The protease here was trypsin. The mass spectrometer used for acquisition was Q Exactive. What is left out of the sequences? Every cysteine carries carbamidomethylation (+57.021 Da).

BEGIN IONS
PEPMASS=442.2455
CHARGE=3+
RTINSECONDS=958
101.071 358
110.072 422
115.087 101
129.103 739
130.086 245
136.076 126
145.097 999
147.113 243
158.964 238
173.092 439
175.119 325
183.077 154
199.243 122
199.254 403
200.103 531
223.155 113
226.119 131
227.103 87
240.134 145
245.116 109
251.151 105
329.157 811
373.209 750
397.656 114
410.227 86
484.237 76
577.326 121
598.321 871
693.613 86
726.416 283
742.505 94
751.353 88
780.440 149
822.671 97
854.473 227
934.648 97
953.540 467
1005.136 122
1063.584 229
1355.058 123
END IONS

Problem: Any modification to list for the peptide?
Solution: None to report.

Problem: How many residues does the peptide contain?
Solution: 12 residues in total.

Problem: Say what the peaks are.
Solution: 147.113 -> y1 +K | 373.209 -> y3 +PE | 598.321 -> y5 +PQ | 726.416 -> y6 +K | 854.473 -> y7 +Q | 953.540 -> y8 +V | 173.092 -> b2 +TA | 129.103 -> y1-H2O | 130.086 -> y1-NH3 | 484.237 -> y4-NH3 | 1063.584 -> y9-H2O | 226.119 -> b3-H2O | 145.097 -> a2 | 200.103 -> internal AQ | 227.103 -> internal PE | 101.071 -> imm. Q

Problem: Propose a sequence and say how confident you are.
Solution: TAAQVQKPQPEK - 99%

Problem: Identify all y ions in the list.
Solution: y1, y3, y5, y6, y7 and y8.